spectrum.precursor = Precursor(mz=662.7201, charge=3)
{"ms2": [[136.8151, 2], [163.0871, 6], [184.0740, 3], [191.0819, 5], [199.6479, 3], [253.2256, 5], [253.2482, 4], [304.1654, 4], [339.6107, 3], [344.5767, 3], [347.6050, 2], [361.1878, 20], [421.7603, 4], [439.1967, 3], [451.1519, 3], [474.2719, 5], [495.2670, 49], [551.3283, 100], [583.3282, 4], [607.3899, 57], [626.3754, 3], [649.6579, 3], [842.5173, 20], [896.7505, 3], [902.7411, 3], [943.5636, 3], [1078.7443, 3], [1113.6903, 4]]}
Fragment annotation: 163.0871 -> a1, 191.0819 -> b1, 304.1654 -> b2, 361.1878 -> b3, 421.7603 -> y7++, 474.2719 -> b4, 583.3282 -> int(PMLQI), 842.5173 -> y7, 943.5636 -> y8
Leading candidate: [Carbamyl]-FLGLIAGGTGITPMLQIIK [tentative, 40%]
Measured neutral mass: 1985.138 Da

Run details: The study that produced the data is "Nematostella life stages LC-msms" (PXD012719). Sample source (organism): Nematostella vectensis. Enzyme used for proteolysis: trypsin. The mass spectrometer was Q Exactive. Charge deconvolution was applied to those fragments whose charge was readable.